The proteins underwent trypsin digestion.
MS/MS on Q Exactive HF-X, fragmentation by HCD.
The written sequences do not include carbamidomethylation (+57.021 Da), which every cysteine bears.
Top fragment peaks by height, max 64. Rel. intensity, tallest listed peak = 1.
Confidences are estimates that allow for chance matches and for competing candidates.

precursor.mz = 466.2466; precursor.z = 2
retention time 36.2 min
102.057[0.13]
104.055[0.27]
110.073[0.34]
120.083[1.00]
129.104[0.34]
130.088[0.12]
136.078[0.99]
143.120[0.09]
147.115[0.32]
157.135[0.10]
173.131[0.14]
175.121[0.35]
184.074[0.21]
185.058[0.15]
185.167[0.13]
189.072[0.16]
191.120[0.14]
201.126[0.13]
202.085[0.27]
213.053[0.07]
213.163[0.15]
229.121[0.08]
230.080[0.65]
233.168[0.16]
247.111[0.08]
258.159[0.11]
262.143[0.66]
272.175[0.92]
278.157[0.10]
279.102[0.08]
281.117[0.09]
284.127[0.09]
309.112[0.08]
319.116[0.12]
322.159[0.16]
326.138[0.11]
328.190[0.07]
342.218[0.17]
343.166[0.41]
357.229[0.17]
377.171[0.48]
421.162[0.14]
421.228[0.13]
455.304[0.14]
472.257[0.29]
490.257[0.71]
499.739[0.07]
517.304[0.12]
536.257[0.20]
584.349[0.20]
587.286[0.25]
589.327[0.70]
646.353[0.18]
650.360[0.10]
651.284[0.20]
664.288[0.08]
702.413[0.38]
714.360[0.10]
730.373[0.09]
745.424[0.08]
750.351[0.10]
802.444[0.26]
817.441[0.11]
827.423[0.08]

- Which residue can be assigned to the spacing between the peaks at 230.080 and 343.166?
  Peak-to-peak difference 113.086; matches leucine or isoleucine (L/I), residue mass 113.084.

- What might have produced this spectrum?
  NDLVIDDK
Conf.: high, 99%
Alternatives: none

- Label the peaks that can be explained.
  129.104 -> y1-18; 130.088 -> y1-17; 147.115 -> y1; 202.085 -> a2; 213.053 -> b2-17; 230.080 -> b2; 262.143 -> y2; 326.138 -> b3-17; 328.190 -> internal-DLV; 343.166 -> b3; 377.171 -> y3; 490.257 -> y4; 589.327 -> y5; 702.413 -> y6; 817.441 -> y7
Apparently also in the isolation window: KNVLEYDDVM(ox)R, 3+, precursor 466.57. Ions: 175.121 -> y1; 322.159 -> y2; 342.218 -> b3; 421.228 -> y3; 455.304 -> b4; 536.257 -> y4; 584.349 -> b5; 651.284 -> y5